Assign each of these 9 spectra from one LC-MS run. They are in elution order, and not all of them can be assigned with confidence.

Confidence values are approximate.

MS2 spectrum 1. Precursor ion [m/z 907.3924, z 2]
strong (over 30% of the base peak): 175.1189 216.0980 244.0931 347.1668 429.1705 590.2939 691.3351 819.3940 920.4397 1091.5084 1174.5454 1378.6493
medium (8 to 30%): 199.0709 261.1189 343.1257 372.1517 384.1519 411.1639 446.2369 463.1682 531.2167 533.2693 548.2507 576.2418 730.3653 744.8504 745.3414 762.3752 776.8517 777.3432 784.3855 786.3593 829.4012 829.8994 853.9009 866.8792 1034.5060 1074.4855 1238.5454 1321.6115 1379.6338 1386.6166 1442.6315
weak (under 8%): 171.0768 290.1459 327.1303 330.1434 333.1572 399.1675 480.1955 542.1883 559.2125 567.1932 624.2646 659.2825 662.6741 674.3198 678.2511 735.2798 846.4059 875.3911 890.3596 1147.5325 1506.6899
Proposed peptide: [Carbamidomethyl]-GEQGFM[Oxidation]GNTGATGSVGDR
Confidence: 0.70
Alternative assignments: something unlisted, 0.30
Fragment annotation:
y1	175.1189
a2	216.0980
b2	244.0931
y2	290.1459
y3-NH3	330.1434
int QGF	333.1572
y3	347.1668
b3	372.1517
b4-H2O	411.1639
b4	429.1705
y4	446.2369
y5	533.2693
a5	548.2507
b5-NH3	559.2125
b5	576.2418
y6	590.2939
b6-CH4SO	659.2825
y7	691.3351
y8-NH3	745.3414
y8	762.3752
y16-H2O++	776.8517
y16-NH3++	777.3432
y9	819.3940
precursor-CH4SO++	875.3911
y10	920.4397
y12-NH3	1074.4855
y12	1091.5084
y13-CH4SO	1174.5454
y13	1238.5454
y14-CH4SO	1321.6115
y15	1442.6315
y16-CH4SO	1506.6899

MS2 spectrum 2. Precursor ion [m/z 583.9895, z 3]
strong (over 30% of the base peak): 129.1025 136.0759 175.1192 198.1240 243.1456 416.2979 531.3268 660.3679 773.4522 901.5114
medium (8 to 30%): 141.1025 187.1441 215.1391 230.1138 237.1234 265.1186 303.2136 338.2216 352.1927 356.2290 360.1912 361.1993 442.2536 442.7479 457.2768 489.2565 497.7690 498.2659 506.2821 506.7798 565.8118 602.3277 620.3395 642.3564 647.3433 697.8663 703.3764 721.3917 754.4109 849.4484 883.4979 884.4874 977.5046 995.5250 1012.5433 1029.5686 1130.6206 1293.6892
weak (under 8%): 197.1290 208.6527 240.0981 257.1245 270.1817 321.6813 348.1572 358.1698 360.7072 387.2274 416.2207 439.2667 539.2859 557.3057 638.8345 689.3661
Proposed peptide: [Carbamidomethyl]-GKLTYTQQLEDLKR
Confidence: 0.70
Alternative assignments: something unlisted, 0.30
Fragment annotation:
imm Y	136.0759
y1	175.1192
int LT-CO	187.1441
int LT-H2O	197.1290
y3++	208.6527
int LT	215.1391
int TQ	230.1138
int TY-CO	237.1234
b2	243.1456
int QQ	257.1245
int TY	265.1186
y2	303.2136
y5-H2O++	321.6813
b3-H2O	338.2216
b6-H2O++	352.1927
b3	356.2290
int TQQ	358.1698
b6++	361.1993
y6++	387.2274
b7-H2O++	416.2207
y3	416.2979
b4-H2O	439.2667
y7-H2O++	442.2536
y7-NH3++	442.7479
b4	457.2768
b8++	489.2565
y8-H2O++	506.2821
y8-NH3++	506.7798
y4	531.3268
y9++	565.8118
b5-H2O	602.3277
b5	620.3395
y10-NH3++	638.8345
y5-H2O	642.3564
y10++	647.3433
y5	660.3679
y11++	697.8663
b6-H2O	703.3764
b6	721.3917
y12++	754.4109
y6	773.4522
b7	849.4484
y7-H2O	883.4979
y7-NH3	884.4874
y7	901.5114
b8	977.5046
y8-NH3	1012.5433
y8	1029.5686
y9	1130.6206
y10	1293.6892

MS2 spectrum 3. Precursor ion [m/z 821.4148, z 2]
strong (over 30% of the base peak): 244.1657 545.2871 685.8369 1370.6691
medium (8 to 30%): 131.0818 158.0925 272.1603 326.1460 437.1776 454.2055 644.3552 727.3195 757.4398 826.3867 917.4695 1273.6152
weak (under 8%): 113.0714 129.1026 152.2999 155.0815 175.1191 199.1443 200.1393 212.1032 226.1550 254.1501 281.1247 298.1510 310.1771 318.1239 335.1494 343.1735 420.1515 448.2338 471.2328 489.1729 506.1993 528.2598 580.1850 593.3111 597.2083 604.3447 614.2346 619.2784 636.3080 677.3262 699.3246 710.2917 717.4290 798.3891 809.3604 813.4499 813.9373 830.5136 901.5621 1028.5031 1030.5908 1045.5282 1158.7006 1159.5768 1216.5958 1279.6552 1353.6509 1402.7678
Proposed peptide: [Carbamidomethyl]-TLPGGNQC[Carbamidomethyl]IVPIC[Carbamidomethyl]R
Confidence: 0.55
Alternative assignments: something unlisted, 0.45
Fragment annotation:
a1	131.0818
int PG	155.0815
y1-NH3	158.0925
y1	175.1191
int PGG	212.1032
a2	244.1657
b2-H2O	254.1501
b2	272.1603
y2-NH3	318.1239
int PGGN	326.1460
y2	335.1494
y3	448.2338
int PGGNQ	454.2055
y4-NH3	528.2598
y4	545.2871
int PGGNQC[Carbamidomethyl]	614.2346
y5	644.3552
y12-NH3++	677.3262
y12++	685.8369
y6	757.4398
y7	917.4695
y8-NH3	1028.5031
y8	1045.5282
y9	1159.5768
y10	1216.5958
y11	1273.6152
y12-NH3	1353.6509
y12	1370.6691

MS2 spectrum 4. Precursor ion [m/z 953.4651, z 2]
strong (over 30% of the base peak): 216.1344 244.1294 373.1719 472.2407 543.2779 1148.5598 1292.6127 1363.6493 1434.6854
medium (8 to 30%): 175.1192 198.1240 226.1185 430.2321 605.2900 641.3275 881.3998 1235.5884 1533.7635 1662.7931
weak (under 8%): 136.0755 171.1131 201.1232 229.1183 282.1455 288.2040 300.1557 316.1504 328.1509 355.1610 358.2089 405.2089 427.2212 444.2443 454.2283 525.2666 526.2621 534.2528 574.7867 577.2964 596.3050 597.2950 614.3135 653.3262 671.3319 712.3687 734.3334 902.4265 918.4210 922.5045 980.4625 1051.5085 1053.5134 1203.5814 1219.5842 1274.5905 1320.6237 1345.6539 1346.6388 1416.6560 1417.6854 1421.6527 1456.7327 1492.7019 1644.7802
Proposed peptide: [Carbamidomethyl]-SVEVAAGSPAVFEAETER
Confidence: 0.40
Alternative assignments: something unlisted, 0.60
Fragment annotation:
int VA	171.1131
y1	175.1192
int VE-CO	201.1232
a2	216.1344
b2-H2O	226.1185
int VE	229.1183
b2	244.1294
int EVA-H2O	282.1455
int EVA	300.1557
b3-H2O	355.1610
b3	373.1719
y3	405.2089
a4	444.2443
b4-H2O	454.2283
b4	472.2407
b5-H2O	525.2666
y9++	526.2621
y4	534.2528
b5	543.2779
y10++	574.7867
b6-H2O	596.3050
y5	605.2900
b6	614.3135
b7-H2O	653.3262
b7	671.3319
y6	734.3334
y7	881.3998
y8	980.4625
y9	1051.5085
y10	1148.5598
y11	1235.5884
y12	1292.6127
y13	1363.6493
y14	1434.6854
y15	1533.7635
y16-H2O	1644.7802
y16	1662.7931

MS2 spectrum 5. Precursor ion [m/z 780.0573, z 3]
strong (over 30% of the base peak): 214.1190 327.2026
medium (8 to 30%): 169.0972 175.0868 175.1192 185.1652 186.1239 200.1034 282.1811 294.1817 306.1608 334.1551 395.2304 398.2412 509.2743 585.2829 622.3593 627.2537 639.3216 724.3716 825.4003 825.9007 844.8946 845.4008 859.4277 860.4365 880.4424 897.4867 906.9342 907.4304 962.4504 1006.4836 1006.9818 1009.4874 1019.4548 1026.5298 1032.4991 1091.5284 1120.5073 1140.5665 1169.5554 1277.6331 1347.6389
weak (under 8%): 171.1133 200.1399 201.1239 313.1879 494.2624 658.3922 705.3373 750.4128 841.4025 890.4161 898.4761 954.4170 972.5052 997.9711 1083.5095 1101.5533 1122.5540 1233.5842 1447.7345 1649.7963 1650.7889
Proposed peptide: [Carbamidomethyl]-VGLAQYSDGLHNEFQLNTFK
Confidence: 0.90
Alternative assignments: none close
Fragment annotation:
int GL	171.1133
a2	186.1239
int AQ	200.1034
b2	214.1190
y2	294.1817
int LAQ	313.1879
b3	327.2026
y3	395.2304
b4	398.2412
y4	509.2743
y5	622.3593
y10++	639.3216
y12++	724.3716
y6	750.4128
y14++	825.4003
y14++ M+1	825.9007
y7	897.4867
y15++	906.9342
y15++ M+1	907.4304
y16-NH3++	962.4504
y17-NH3++	997.9711
y17++	1006.4836
y17++ M+1	1006.9818
y8	1026.5298
y19++	1091.5284
y9-H2O	1122.5540
y9	1140.5665
y10	1277.6331
y12	1447.7345
y14	1649.7963
y14 M+1	1650.7889

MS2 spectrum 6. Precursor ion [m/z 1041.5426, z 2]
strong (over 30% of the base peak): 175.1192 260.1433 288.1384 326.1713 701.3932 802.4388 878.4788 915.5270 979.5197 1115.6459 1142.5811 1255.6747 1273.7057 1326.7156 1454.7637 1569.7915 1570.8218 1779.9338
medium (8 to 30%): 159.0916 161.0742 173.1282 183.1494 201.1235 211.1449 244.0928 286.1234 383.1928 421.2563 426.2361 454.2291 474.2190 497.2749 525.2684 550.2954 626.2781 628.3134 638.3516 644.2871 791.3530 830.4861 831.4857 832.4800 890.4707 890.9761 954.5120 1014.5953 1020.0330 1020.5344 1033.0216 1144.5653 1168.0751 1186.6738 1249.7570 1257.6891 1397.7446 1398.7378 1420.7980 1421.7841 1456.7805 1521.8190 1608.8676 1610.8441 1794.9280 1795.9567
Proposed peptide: [Carbamidomethyl]-MVWSTFSATVLTPGATVTR
Confidence: 0.65
Alternative assignments: M[Carbamidomethyl]VWSTFSATVLTPGATVTR, 0.05; something unlisted, 0.30
The site of the modification is ambiguous.
Fragment annotation (top candidate):
imm W	159.0916
a1	161.0742
int TV-CO	173.1282
y1	175.1192
int TV	201.1235
a2	260.1433
b2	288.1384
int PGATV	426.2361
b3	474.2190
b5-H2O	644.2871
y7	701.3932
b6-H2O	791.3530
y8	802.4388
y9	915.5270
y10	1014.5953
precursor-NH3++	1033.0216
y11	1115.6459
y12	1186.6738
y13	1273.7057
y14	1420.7980
y15	1521.8190
y16	1608.8676
y17	1794.9280

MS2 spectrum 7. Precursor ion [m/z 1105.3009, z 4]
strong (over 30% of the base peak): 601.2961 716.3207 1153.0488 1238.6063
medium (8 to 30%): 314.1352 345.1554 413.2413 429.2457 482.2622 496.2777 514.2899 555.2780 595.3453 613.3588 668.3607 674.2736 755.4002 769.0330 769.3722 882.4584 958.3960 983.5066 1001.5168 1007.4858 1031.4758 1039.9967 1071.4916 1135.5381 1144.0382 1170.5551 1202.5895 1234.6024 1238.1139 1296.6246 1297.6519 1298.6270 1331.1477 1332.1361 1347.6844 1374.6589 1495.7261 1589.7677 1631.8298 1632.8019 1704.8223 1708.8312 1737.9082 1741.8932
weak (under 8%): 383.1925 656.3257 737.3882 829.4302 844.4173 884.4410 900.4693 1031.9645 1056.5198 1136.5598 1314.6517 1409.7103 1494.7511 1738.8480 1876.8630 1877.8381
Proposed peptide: LGELTVTDATPESLQLSWAVPEGQFDHFLVQYKN[Deamidated]GDGQPK selected as M+2
Confidence: 0.90
Alternative assignments: none close
Fragment annotation:
int PES	314.1352
int SWA	345.1554
int VPEG	383.1925
b4	413.2413
y4	429.2457
b5-H2O	496.2777
b5	514.2899
int PESLQ	555.2780
b6-H2O	595.3453
y6	601.2961
b6	613.3588
int PESLQL	668.3607
y7	716.3207
y20+++	769.0330
y20+++ M+1	769.3722
b8	829.4302
y8	844.4173
b9-H2O	882.4584
b9	900.4693
b10-H2O	983.5066
b10	1001.5168
y9	1007.4858
y18-NH3++	1031.4758
y18++	1039.9967
y10	1135.5381
y20-H2O++	1144.0382
y20++	1153.0488
y21++	1202.5895
y11	1234.6024
y22++	1238.1139
y22++ M+1	1238.6063
b13-H2O	1296.6246
b13	1314.6517
y23++	1331.1477
y12	1347.6844
y24++	1374.6589
b14-H2O	1409.7103
y13	1494.7511
y14	1631.8298
b30-NH3++	1632.8019
b17-H2O	1737.9082
b17-NH3	1738.8480
y16-NH3	1876.8630

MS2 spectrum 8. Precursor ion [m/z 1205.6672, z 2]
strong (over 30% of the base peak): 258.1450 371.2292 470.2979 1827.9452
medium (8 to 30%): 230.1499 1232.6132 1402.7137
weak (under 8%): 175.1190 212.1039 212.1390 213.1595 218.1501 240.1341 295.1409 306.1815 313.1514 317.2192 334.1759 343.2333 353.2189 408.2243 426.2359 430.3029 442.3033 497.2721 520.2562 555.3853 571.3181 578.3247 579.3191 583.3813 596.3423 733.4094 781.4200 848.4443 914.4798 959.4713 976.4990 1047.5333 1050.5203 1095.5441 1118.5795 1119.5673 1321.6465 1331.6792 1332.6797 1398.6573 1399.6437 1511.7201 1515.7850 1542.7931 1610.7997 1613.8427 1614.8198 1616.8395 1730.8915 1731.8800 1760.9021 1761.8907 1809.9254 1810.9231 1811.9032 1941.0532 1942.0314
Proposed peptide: [Carbamidomethyl]-SLLVIPNTLAVNAAQDSTDLVAK
Confidence: 0.75
Alternative assignments: something unlisted, 0.25
Fragment annotation:
int PN	212.1039
int LV	213.1595
y2	218.1501
a2	230.1499
b2-H2O	240.1341
b2	258.1450
int PNT-H2O	295.1409
int PNT	313.1514
y3	317.2192
a3	343.2333
b3-H2O	353.2189
b3	371.2292
int IPNT	426.2359
y4	430.3029
a4	442.3033
b4	470.2979
int PNTLA	497.2721
a5	555.3853
b5	583.3813
int PNTLAV	596.3423
y7	733.4094
y8	848.4443
y18++	914.4798
y9-NH3	959.4713
y9	976.4990
y10	1047.5333
y11	1118.5795
y12	1232.6132
y13	1331.6792
y13 M+1	1332.6797
y14	1402.7137
y16	1616.8395
y17	1730.8915
y17 M+1	1731.8800
y18-H2O	1809.9254
y18-NH3	1810.9231
y18	1827.9452

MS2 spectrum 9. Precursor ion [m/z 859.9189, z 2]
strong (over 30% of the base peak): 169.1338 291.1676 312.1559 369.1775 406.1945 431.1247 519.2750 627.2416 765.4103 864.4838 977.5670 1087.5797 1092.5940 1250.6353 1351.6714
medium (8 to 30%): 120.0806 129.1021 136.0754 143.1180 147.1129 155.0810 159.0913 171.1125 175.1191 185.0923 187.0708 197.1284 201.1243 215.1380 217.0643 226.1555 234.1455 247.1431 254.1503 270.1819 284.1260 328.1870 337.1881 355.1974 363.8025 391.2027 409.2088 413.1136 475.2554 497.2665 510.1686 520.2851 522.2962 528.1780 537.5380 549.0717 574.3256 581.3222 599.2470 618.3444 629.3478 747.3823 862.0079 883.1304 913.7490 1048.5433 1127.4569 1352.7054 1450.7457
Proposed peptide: C[Pyro-carbamidomethyl]TEGPVDLVFVIDGSK
Confidence: 0.70
Alternative assignments: something unlisted, 0.30
Fragment annotation:
imm F	120.0806
y1-H2O	129.1021
y1	147.1129
int GP	155.0810
int PV-CO	169.1338
int EG	187.0708
int PV	197.1284
a2	217.0643
y2	234.1455
int VF	247.1431
int GPV	254.1503
int EGP	284.1260
y3	291.1676
int PVD	312.1559
int VDL	328.1870
int GPVD	369.1775
y4	406.1945
b4-H2O	413.1136
b4	431.1247
int DLVF	475.2554
b5-H2O	510.1686
y5	519.2750
b5	528.1780
a6	599.2470
y6	618.3444
b6	627.2416
y7	765.4103
y8	864.4838
y9	977.5670
y10	1092.5940

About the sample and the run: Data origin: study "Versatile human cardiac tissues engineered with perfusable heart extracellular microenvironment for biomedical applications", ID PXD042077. The analysed material came from Sus scrofa domesticus. Recorded for this sample: material: decellularized heart extracellular matrix hydrogel. The peptides result from digestion with trypsin. Mass spectrometer Q Exactive HF, fragmentation HCD.